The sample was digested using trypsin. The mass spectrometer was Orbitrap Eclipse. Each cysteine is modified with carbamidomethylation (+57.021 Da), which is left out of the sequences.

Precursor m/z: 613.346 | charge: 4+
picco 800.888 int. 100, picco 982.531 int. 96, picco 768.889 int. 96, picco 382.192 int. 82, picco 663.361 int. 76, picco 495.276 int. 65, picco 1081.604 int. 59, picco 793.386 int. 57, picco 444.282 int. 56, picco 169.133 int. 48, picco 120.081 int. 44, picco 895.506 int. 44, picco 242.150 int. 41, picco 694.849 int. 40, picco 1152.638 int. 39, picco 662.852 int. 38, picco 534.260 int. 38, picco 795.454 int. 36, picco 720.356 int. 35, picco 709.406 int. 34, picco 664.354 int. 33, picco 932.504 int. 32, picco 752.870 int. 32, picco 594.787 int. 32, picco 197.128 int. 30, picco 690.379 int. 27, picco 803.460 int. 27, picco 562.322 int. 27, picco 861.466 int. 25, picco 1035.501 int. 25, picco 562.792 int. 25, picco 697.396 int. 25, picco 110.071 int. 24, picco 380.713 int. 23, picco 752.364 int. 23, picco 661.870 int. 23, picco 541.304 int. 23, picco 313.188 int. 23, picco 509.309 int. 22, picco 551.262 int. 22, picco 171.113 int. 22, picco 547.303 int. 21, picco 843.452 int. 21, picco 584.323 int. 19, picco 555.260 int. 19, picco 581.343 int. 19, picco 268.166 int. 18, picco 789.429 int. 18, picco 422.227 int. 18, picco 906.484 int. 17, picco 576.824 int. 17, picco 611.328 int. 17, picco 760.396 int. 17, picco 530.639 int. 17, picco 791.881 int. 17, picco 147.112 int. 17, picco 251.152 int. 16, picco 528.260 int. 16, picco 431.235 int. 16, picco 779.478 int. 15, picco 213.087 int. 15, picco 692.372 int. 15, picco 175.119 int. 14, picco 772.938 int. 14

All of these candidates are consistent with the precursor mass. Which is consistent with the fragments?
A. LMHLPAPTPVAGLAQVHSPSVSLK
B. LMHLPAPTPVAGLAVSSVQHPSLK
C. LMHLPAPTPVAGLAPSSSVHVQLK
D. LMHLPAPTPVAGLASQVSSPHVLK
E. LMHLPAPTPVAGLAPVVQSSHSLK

Chosen: B (LMHLPAPTPVAGLAVSSVQHPSLK).

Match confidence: confident, 99%
Ions assigned:
| m/z | ion |
|---|---|
| 110.071 | imm H |
| 147.112 | y1+ |
| 169.133 | int. PV-CO |
| 171.113 | int. VA |
| 197.128 | int. PV |
| 242.150 | int. AGL |
| 251.152 | int. HL |
| 268.166 | int. PVA |
| 313.188 | int. AGLA |
| 380.713 | b7++ |
| 382.192 | b3+ |
| 422.227 | b8-H2O++ |
| 431.235 | b8++ |
| 444.282 | y4+ |
| 495.276 | b4+ |
| 509.309 | int. PVAGLA |
| 530.639 | y16+++ |
| 541.304 | y10++ |
| 576.824 | y11++ |
| 581.343 | y5+ |
| 584.323 | b12-H2O++ |
| 661.870 | y13++ |
| 663.361 | b6+ |
| 692.372 | y6-NH3+ |
| 697.396 | y14++ |
| 709.406 | y6+ |
| 795.454 | y16++ |
| 843.452 | b8-H2O+ |
| 861.466 | b8+ |
| 895.506 | y8+ |
| 982.531 | y9+ |
| 1081.604 | y10+ |
| 1152.638 | y11+ |